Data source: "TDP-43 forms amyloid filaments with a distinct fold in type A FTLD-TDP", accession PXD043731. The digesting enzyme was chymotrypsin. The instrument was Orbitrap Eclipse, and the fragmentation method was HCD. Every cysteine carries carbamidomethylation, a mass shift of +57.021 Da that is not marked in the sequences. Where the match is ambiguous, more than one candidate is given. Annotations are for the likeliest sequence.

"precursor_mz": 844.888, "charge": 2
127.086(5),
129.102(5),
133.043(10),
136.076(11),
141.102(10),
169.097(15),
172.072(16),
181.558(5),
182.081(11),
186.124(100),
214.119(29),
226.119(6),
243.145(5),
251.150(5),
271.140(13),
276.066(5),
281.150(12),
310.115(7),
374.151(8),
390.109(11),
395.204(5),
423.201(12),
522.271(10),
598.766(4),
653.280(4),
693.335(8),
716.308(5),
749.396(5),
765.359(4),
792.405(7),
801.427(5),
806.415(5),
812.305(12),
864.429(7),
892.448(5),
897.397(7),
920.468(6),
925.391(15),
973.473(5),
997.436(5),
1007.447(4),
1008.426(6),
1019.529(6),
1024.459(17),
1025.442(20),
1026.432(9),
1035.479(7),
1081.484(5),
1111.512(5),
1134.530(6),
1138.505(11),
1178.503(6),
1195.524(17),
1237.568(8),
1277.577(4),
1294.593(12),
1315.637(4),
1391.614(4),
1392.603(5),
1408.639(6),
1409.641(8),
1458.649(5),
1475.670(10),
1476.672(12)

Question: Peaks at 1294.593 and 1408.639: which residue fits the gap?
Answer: The two peaks differ by 114.046; this matches asparagine (N), residue mass 114.043.

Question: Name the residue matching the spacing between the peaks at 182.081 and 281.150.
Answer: The interval measures 99.069 and matches valine (V), residue mass 99.068.

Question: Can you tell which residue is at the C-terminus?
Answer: Tyrosine, symbol Y.

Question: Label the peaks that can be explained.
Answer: 182.081 [y1] | 281.150 [y2] | 801.427 [y7] | 973.473 [y9] | 1315.637 [y12] | 1475.670 [y13] | 214.119 [b2] | 374.151 [b3] | 716.308 [b6] | 1138.505 [b10] | 1237.568 [b11] | 1294.593 [b12] | 1408.639 [b13] | 1458.649 [y13-NH3] | 1277.577 [b12-NH3] | 1391.614 [b13-NH3] | 186.124 [a2] | 172.072 [int GN] | 251.150 [int HL] | 271.140 [int VGN] | 276.066 [int CD] | 310.115 [int GDH] | 390.109 [int CDN] | 423.201 [int LGDH] | 133.043 [immonium C(cam)] | 136.076 [immonium Y] | 1409.641 [b13 isotope] | 1476.672 [y13 isotope]

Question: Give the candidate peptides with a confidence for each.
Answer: NVCDNLGDHLVGNVY
Assignment confidence: very strong

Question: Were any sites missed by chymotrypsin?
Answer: It contains 2, located after L6 and L10.